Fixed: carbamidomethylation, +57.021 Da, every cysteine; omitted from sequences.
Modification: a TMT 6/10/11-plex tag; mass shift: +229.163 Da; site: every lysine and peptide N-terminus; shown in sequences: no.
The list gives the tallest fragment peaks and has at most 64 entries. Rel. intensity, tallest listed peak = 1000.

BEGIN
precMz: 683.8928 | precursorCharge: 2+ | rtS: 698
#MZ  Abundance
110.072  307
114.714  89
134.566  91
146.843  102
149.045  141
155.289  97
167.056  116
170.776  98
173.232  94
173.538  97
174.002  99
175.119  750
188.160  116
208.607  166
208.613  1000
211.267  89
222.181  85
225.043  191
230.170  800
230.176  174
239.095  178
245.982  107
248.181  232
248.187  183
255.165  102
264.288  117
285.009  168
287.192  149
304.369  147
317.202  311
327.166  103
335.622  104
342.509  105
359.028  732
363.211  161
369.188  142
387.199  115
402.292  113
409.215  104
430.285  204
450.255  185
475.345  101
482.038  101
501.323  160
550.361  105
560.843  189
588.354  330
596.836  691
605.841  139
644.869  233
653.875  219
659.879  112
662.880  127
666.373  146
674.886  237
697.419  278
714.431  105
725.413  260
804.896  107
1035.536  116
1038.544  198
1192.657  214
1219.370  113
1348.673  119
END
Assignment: SIASHVRPDR
Estimated probability: 98%
PTMs: only the fixed ones | Formula: C55[13C]4H100N19[15N]O17 | Theoretical neutral mass: 1365.7680 Da | Error: +2.2 ppm | Backbone bonds with an ion: 7 of 9 | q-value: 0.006 | Taxon: Homo sapiens
Peak assignments: imm(H) 110.072, y1 175.119, cleaved tag 230.170, b1 317.202, b5^2 363.211, y3-18 369.188, y3 387.199, a2 402.292, b2 430.285, b3 501.323, b4 588.354, b9^2 596.836, parent-18^2 674.886, a5 697.419, b5 725.413, b9 1192.657

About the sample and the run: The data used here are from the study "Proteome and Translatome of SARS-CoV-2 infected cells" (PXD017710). The sample was taken from Homo sapiens. Experimental condition: run type: fraction series; material: cells; fraction: 8. Protein cleavage by trypsin. Acquisition: HCD on Q Exactive HF.